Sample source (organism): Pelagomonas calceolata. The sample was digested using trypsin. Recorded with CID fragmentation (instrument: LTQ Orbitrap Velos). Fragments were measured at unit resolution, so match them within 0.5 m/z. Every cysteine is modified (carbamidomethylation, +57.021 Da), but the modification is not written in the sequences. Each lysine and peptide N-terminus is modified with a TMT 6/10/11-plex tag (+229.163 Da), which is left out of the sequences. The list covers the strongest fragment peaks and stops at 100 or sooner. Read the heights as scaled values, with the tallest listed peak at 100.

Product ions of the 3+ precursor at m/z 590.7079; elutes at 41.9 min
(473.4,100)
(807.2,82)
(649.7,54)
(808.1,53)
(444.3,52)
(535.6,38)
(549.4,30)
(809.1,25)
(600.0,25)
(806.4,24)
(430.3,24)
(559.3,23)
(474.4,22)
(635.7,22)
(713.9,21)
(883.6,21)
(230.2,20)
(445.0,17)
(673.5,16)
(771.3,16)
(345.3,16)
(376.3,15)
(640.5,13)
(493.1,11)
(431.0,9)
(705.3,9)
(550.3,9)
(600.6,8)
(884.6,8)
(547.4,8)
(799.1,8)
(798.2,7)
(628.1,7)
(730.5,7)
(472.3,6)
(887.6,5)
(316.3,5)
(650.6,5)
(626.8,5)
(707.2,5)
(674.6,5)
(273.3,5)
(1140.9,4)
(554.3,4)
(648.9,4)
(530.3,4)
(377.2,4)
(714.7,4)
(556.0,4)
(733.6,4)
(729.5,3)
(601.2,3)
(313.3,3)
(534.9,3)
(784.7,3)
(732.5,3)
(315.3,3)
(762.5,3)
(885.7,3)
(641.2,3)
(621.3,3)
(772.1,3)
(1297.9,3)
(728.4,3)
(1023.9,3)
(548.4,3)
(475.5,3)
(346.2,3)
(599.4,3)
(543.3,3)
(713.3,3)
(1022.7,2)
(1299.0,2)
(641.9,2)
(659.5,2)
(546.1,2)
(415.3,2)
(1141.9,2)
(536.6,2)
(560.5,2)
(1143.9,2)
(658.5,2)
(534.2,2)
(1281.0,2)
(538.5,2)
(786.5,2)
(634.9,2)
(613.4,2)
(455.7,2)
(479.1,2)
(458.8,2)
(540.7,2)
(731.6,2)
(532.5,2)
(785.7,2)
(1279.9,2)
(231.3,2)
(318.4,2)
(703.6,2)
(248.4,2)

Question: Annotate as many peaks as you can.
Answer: 376.3: y1 | 473.4: y2 | 673.5: y4 | 786.5: y5 | 883.6: y6 | 713.9: y9(2+) | 345.3: b1 | 530.3: b3 | 887.6: b4 | 444.3: b4(2+) | 493.1: b5(2+) | 549.4: b6(2+) | 600.0: b7(2+) | 640.5: b8-H2O(2+) or y8-H2O(2+) | 649.7: y8(2+) or b8(2+) | 377.2: y1+i | 474.4: y2+i | 674.6: y4+i | 884.6: y6+i

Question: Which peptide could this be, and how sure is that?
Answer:
#1 DQGKPITVPK [0.99]

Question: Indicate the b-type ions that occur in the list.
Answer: b1, b3, b4, b5, b6 and b7.

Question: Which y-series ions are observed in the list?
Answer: y1, y2, y4, y5, y6 and y9.

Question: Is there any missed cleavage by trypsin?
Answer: There are none.

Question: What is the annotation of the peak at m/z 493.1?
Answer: Ion: b5(2+). m/z: 493.1. Corresponds to the first 5 residues (DQGKP), charge 2+.